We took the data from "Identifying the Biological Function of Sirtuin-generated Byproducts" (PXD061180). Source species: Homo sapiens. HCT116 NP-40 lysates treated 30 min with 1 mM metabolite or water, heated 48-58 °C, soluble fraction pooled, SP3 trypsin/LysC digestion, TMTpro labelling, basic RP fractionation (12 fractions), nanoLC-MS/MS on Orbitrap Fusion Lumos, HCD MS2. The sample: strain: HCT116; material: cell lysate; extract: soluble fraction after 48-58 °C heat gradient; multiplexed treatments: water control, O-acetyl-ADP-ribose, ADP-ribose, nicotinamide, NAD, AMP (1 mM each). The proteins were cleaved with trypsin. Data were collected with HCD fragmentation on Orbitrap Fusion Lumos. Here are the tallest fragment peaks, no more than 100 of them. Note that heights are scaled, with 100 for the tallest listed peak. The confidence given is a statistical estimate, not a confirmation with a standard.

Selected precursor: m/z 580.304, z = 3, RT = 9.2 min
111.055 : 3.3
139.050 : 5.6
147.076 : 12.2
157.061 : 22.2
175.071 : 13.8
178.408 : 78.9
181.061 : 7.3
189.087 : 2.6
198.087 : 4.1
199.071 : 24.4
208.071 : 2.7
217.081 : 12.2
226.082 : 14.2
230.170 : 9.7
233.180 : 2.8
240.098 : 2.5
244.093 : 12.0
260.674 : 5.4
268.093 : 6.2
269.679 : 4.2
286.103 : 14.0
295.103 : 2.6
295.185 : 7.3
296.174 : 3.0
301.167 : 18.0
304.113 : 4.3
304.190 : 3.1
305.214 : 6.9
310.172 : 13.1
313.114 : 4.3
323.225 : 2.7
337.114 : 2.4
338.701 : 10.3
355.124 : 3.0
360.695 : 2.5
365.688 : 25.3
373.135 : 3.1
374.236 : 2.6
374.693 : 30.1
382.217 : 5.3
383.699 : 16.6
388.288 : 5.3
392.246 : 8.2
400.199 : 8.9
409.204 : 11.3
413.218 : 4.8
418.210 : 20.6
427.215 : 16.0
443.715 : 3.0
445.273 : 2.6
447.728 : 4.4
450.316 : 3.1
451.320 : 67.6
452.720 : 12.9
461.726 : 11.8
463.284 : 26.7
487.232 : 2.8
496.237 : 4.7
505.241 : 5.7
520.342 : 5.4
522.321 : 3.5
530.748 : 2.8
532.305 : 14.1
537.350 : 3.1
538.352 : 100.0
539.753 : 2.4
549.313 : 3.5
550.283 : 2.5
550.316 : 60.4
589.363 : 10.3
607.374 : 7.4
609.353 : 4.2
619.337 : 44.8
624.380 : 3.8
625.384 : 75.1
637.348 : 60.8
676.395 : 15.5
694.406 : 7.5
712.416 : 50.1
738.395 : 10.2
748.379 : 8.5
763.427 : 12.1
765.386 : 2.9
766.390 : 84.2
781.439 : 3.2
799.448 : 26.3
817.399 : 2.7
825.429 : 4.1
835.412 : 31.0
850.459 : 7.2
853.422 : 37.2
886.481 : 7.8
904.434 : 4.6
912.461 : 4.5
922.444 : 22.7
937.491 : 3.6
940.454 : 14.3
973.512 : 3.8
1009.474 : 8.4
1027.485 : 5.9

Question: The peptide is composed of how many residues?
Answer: Residue count: 12.

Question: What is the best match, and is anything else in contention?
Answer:
* [+304.2071]-SASSESSSSSSK[+304.2071]	0.99

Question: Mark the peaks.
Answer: internal SS-CO 147.076; internal SS-H2O 157.061; internal SS 175.071; internal SE-CO 189.087; internal SE-H2O 199.071; internal SE 217.081; y2-H2O^2 260.674; y2^2 269.679; internal SSE-H2O 286.103; internal SSE 304.113; y3-H2O^2 304.190; tag ion 305.214; b1 392.246; b2-H2O 445.273; y1 451.320; b2 463.284; y2-H2O 520.342; a3 522.321; b3-H2O 532.305; y2 538.352; b3 550.316; y3-H2O 607.374; a4 609.353; b4-H2O 619.337; y3 625.384; b4 637.348; y4-H2O 694.406; y4 712.416; a5 738.395; b5-H2O 748.379; b5 766.390; y5-H2O 781.439; y5 799.448; a6 825.429; b6-H2O 835.412; b6 853.422; y6 886.481; a7 912.461; b7-H2O 922.444; b7 940.454; y7 973.512; b8-H2O 1009.474; b8 1027.485

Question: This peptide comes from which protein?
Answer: Transcription initiation factor IIE subunit beta (GTF2E2, P29084), residues 26 to 37.

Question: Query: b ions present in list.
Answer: b1, b2, b3, b4, b5, b6, b7 and b8.